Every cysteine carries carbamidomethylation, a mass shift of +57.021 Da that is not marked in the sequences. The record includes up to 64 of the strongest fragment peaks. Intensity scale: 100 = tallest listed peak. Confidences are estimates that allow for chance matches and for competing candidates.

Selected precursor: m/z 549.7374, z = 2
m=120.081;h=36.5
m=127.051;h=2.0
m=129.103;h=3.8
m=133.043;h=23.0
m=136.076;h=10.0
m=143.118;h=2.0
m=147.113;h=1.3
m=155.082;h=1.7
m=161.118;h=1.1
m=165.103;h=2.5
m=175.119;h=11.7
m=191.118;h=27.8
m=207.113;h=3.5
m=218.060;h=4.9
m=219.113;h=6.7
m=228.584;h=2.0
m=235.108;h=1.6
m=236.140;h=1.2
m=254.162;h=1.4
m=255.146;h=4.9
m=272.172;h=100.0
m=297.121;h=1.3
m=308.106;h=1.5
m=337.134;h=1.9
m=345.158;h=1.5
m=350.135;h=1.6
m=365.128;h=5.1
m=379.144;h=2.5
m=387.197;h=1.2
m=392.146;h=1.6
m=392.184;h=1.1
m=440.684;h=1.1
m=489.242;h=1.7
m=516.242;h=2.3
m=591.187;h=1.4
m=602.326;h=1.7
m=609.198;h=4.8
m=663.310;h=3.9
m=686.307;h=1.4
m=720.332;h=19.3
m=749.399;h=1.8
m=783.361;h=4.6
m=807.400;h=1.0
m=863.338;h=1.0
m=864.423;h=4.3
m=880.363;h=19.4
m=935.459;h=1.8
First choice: AFCGFEDPR
Chance of being right: 0.99
Modified residues: only the fixed ones
Elemental formula: C48H67N13O15S
Calculated mass: 1097.4600 Da
Bond coverage: 7 of 8
Protein match: Plectin (PLEC, Q15149)
Protein's organism: Homo sapiens
Fragment matches: 120.081 is Imm-F, 133.043 is Imm-C(cam), 175.119 is y1, 191.118 is a2, 218.060 is internal-CG, 219.113 is b2, 254.162 is y2-18, 255.146 is y2-17, 272.172 is y2, 308.106 is internal-FC, 365.128 is internal-FCG, 379.144 is b3, 387.197 is y3, 392.146 is internal-FED, 440.684 is y7^2, 516.242 is y4, 663.310 is y5, 720.332 is y6, 863.338 is y7-17, 880.363 is y7

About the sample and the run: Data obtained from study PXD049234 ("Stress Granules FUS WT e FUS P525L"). Taxon: Homo sapiens. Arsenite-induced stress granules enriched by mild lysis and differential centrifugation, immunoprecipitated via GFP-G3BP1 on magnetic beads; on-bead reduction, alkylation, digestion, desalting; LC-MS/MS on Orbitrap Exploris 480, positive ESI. Sample conditions: material: stress granule immunoprecipitate; genotype: FUS wild type; treatment: anti-GFP pull-down (GFP-G3BP1); stress: sodium arsenite 0.5 mM. Enzymatic digestion was performed using trypsin. Fragment spectra were generated by HCD and measured on Orbitrap Exploris 480.